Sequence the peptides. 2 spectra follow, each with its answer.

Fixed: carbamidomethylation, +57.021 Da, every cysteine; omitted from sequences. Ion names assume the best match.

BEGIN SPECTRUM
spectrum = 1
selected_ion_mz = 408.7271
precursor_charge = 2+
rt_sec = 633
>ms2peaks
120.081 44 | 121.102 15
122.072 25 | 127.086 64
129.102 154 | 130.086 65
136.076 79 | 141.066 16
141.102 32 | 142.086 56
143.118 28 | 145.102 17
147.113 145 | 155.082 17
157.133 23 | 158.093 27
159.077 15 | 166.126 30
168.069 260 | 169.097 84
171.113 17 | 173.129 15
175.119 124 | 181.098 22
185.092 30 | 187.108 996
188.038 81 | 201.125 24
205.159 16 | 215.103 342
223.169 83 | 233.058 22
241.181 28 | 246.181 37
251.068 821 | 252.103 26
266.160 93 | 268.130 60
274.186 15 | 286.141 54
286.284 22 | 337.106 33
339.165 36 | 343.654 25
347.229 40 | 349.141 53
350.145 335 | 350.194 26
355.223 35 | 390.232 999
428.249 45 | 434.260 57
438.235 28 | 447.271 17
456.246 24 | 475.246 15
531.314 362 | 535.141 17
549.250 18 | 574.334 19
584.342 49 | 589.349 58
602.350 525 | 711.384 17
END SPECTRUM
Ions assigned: 129.102: y1-H2O, 130.086: y1-NH3, 141.102: int AP-CO, 143.118: int VA-CO, 147.113: y1, 169.097: int AP, 171.113: int VA, 185.092: int PS, 187.108: a2, 215.103: b2, 246.181: y2, 266.160: y5++, 268.130: b3-H2O, 286.141: b3, 347.229: y3, 434.260: y4, 531.314: y5, 584.342: y6-H2O, 602.350: y6
Proposed peptide: DVAPSTVK, probability 99%

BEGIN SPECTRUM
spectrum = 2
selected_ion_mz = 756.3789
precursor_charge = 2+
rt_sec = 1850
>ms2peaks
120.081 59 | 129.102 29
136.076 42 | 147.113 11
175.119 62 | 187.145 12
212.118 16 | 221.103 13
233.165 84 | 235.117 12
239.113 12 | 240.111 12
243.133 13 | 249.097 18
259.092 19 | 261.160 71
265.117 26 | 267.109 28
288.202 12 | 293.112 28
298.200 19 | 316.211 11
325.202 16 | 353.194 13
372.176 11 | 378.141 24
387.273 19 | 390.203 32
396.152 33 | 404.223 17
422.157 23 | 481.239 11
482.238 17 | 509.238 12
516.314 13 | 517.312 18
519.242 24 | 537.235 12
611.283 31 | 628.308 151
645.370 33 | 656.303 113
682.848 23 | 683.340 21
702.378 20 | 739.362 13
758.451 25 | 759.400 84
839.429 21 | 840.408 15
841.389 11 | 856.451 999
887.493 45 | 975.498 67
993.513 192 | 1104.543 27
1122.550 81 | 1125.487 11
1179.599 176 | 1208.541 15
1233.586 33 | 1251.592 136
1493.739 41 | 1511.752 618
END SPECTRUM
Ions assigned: 120.081: Imm-F, 175.119: y1, 233.165: a2, 235.117: int HP, 239.113: int EH-CO, 243.133: int LE, 249.097: int EH-H2O, 259.092: int EE, 261.160: b2, 267.109: int EH, 288.202: y2, 372.176: int LEE, 378.141: int EEH-H2O, 387.273: y3, 390.203: b3, 396.152: int EEH, 509.238: int LEEH, 516.314: y4, 519.242: b4, 628.308: a5, 656.303: b5, 682.848: y12++, 702.378: y6, 759.400: y7, 839.429: y8-NH3, 856.451: y8, 975.498: y9-H2O, 993.513: y9, 1104.543: y10-H2O, 1122.550: y10, 1125.487: b10, 1233.586: y11-H2O, 1251.592: y11, 1511.752: prec
Proposed peptide: FLEEHPGGEEVLR, probability 99%

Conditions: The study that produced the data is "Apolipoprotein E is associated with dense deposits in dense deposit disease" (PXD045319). Organism of origin: Homo sapiens. Sample details: material: laser-microdissected glomeruli (FFPE kidney biopsy). The proteins underwent trypsin digestion.